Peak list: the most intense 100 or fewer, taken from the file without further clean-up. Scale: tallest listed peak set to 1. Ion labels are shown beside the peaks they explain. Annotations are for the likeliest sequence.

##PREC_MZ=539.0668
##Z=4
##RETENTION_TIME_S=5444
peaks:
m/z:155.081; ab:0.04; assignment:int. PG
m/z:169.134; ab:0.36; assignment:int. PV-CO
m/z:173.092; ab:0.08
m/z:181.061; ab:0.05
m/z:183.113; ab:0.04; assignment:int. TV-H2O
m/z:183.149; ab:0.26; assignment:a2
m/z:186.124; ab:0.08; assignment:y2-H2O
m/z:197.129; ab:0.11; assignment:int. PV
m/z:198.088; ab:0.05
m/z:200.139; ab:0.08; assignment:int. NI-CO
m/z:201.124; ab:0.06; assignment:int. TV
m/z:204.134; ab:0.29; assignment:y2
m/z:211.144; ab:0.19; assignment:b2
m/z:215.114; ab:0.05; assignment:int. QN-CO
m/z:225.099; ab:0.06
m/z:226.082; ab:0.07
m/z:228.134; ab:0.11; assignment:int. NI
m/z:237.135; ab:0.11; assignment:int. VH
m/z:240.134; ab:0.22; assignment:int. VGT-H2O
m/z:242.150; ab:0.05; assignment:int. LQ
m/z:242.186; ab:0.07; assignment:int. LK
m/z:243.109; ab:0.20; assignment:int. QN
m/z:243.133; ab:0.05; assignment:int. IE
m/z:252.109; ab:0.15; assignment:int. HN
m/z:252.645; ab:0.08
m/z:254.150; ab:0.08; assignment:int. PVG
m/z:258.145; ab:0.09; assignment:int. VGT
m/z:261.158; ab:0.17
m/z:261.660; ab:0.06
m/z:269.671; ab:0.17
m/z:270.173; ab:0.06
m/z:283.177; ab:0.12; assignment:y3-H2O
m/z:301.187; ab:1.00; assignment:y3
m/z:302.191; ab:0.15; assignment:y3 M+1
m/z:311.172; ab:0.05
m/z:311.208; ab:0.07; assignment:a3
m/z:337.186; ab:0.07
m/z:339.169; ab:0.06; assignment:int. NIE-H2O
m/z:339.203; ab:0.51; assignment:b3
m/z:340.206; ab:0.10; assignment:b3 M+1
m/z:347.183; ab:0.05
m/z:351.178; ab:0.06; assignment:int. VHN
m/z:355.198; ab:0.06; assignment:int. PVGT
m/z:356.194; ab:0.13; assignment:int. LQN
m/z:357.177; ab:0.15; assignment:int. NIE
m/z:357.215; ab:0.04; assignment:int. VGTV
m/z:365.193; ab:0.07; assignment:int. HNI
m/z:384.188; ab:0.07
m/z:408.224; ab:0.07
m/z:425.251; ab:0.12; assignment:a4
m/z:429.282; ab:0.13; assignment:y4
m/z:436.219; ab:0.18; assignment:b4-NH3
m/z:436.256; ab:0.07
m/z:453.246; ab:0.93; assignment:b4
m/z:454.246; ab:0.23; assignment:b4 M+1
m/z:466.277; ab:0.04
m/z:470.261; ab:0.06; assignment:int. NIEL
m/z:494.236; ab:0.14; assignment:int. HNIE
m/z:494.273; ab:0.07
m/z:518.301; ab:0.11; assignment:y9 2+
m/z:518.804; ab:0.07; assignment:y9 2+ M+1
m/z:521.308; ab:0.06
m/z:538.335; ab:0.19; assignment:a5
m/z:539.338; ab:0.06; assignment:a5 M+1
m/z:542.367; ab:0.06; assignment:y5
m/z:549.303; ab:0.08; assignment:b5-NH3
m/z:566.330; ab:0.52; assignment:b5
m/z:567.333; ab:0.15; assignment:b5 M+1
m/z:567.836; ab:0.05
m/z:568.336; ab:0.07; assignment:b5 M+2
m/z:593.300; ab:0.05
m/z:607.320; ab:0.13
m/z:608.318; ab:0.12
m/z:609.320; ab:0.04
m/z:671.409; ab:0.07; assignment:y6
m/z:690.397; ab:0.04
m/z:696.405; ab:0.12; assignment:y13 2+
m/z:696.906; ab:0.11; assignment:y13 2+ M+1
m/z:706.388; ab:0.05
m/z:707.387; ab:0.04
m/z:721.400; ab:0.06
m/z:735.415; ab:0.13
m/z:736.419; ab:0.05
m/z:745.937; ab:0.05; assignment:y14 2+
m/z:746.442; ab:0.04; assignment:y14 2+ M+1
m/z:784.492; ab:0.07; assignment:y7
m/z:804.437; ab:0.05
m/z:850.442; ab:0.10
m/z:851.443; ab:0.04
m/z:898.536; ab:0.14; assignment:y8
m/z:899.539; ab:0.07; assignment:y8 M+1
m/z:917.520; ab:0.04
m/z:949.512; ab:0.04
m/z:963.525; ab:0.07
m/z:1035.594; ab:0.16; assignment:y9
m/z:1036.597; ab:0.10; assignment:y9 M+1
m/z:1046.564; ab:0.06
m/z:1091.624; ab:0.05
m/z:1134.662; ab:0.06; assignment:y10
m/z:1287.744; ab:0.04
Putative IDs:
* PLQNIPVGTVVHNIELKPGK | high
Modifications: none
Molecular formula: C98H165N27O27
Calculated monoisotopic mass: 2152.2368 Da
Mass error: +0.6 ppm
Protein match: Large ribosomal subunit protein uL2 (rplB, P60431)
Protein positions: 131-150
Protein's organism: Staphylococcus aureus
Measured neutral mass: 2152.238 Da
Cleavage: one end was not made by the enzyme
Order taken from the database: P1-L2, G8-V10, G19-K20

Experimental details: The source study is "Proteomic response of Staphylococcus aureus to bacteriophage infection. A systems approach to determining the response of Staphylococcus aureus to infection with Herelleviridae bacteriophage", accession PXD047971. Source organism: Staphylococcus aureus. The peptides result from digestion with trypsin. Instrument for these spectra: Q Exactive HF.